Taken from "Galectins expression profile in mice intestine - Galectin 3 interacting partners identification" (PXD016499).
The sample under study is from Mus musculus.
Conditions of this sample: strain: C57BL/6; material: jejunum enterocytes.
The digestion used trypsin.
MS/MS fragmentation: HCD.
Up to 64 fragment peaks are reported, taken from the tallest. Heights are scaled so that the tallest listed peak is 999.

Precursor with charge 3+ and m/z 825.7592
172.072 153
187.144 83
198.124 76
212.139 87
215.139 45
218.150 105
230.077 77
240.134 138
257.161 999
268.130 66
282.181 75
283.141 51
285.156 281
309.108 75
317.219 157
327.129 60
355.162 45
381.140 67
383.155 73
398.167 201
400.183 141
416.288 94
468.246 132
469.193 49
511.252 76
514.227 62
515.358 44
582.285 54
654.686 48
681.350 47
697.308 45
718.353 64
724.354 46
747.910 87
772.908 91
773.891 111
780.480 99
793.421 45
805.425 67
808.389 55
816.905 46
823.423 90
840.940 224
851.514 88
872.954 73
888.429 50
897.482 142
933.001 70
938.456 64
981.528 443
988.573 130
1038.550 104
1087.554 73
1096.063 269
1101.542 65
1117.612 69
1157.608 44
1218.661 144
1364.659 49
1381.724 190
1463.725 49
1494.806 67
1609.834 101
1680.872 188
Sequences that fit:
1) (cam)-NIDNPAIADIYTEHAHQVVVAK (confidence 0.85)
Modifications: carbamidomethylation on the N-terminus
Elemental formula: C109H171N31O35
Monoisotopic mass: 2474.2554 Da
Mass error: +0.2 ppm
Bond coverage: 19 of 21
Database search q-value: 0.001
Ion assignments:
  218.15 y2
  317.22 y3
  416.29 y4
  515.36 y5
  780.48 y7
  851.51 y8
  988.57 y9
  1117.61 y10
  1218.66 y11
  1381.72 y12
  1494.81 y13
  747.91 y13^2+
  1609.83 y14
  805.43 y14^2+
  1680.87 y15
  840.94 y15^2+
  897.48 y16^2+
  933.00 y17^2+
  981.53 y18^2+
  1038.55 y19^2+
  1096.06 y20^2+
  172.07 b1
  285.16 b2
  400.18 b3
  514.23 b4
  1087.55 y20-17^2+
  268.13 b2-17
  383.16 b3-17
  257.16 a2
  230.08 internal DN
  282.18 internal PAI
  283.14 internal NPA
  327.13 internal DNP
  398.17 internal DNPA
  468.25 internal PAIAD